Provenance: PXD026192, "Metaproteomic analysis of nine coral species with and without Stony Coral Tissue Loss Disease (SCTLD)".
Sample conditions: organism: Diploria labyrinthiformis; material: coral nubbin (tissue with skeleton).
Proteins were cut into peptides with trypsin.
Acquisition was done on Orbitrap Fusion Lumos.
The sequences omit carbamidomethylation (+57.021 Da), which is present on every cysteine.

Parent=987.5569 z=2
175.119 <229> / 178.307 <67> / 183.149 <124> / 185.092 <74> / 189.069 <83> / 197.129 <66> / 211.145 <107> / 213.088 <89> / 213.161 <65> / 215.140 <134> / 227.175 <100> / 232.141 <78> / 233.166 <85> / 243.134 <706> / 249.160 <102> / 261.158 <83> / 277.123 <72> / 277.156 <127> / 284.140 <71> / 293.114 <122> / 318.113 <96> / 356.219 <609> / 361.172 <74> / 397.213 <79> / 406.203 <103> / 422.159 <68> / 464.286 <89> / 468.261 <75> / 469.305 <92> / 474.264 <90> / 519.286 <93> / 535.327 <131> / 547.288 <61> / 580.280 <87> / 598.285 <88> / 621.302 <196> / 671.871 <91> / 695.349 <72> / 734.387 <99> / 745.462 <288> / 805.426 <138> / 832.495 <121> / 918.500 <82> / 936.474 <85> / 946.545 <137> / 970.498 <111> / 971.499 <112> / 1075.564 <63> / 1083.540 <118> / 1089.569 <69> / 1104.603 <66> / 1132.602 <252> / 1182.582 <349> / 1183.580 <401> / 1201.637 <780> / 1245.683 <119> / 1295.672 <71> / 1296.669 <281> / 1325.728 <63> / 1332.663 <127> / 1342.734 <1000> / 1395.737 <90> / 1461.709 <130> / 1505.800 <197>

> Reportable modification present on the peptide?
None.

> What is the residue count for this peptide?
Its length is 18 residues.

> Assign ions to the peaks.
464.286 [y4] | 535.327 [y5] | 745.462 [y7] | 832.495 [y8] | 946.545 [y9] | 1075.564 [y10] | 1132.602 [y11] | 1245.683 [y12] | 1342.734 [y13] | 671.871 [y13^2+] | 1505.800 [y14] | 243.134 [b2] | 356.219 [b3] | 469.305 [b4] | 1325.728 [y13-NH3] | 215.140 [a2] | 183.149 [internal PL-CO] | 185.092 [internal SP] | 211.145 [internal PL] | 227.175 [internal LL] | 233.166 [internal FL-CO] | 249.160 [internal LY-CO] | 261.158 [internal FL] | 277.156 [internal LY] | 519.286 [internal ELLY] | 598.285 [internal PLGENS]

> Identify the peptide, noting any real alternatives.
LELLYPLGENSPIAGFLK
Conf.: confident